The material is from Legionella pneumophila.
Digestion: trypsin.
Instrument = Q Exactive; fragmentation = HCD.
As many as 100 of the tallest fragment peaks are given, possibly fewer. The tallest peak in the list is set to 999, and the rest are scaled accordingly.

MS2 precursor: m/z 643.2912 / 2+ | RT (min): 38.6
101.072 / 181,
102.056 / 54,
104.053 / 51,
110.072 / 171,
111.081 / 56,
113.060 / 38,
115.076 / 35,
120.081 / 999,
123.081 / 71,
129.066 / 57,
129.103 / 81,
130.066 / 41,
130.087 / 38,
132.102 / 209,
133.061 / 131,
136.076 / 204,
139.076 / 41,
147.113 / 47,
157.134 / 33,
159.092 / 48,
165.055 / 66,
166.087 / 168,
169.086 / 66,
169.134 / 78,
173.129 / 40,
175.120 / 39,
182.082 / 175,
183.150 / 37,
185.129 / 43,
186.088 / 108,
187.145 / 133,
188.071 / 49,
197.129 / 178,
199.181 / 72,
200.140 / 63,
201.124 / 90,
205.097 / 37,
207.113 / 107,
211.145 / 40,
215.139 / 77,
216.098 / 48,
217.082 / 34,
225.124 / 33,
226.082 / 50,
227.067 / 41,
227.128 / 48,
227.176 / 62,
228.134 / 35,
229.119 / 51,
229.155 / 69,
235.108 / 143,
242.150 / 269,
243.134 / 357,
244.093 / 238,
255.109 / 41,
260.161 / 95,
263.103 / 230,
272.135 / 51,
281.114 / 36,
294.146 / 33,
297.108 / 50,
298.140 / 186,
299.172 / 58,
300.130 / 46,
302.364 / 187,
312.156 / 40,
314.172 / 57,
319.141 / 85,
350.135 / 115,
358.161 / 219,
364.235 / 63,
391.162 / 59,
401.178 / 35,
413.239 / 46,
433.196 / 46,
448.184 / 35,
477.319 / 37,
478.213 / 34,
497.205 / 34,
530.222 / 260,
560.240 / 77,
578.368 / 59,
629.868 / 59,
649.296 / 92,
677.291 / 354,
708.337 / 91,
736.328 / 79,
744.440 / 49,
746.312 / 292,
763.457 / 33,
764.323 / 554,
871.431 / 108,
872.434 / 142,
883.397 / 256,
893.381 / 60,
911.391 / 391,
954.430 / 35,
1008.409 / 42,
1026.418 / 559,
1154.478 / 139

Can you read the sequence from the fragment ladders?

Given a precursor m/z of 643.2912 and a charge of 2+, the neutral mass equals 1284.568 Da.

Stepping through the b ions from the N-terminus, beginning from a proton (1.007):
b2 272.135: +271.128 = a mass that would fit D + R
b3 401.178: +129.043 = E
b4 530.222: +129.044 = E
b5 677.291: +147.069 = F
b6 764.323: +87.032 = S
b7 911.391: +147.068 = F
b8 1026.418: +115.027 = D
b9 1154.478: +128.060 = Q
Remainder from the last b ion to MH+ minus water: 113.09 = L/I

Sequence with mass gaps: (271.128 Da)EEFSFDQL. Any L could be I.

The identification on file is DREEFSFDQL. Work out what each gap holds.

Gap 271.128 -> DR (271.128)
The peptide's calculated mass is 1284.562 Da.

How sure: high
Assigned peaks: 101.07 (immonium Q) | 102.06 (immonium E) | 120.08 (immonium F) | 132.10 (y1) | 207.11 (int(FS-CO)) | 216.10 (int(DQ-CO)) | 235.11 (int(FS)) | 242.15 (y2-H2O) | 243.13 (y2-NH3) | 244.09 (int(DQ)) | 255.11 (b2-NH3) | 260.16 (y2) | 263.10 (int(FD)) | 272.14 (b2) | 350.14 (int(SFD)) | 358.16 (y3-NH3) | 391.16 (int(FDQ)) | 401.18 (b3) | 497.21 (int(FSFD)) | 530.22 (b4) | 649.30 (a5) | 677.29 (b5) | 736.33 (a6) | 746.31 (b6-H2O) | 764.32 (b6) | 883.40 (a7) | 893.38 (b7-H2O) | 911.39 (b7) | 1008.41 (b8-H2O) | 1026.42 (b8) | 1154.48 (b9)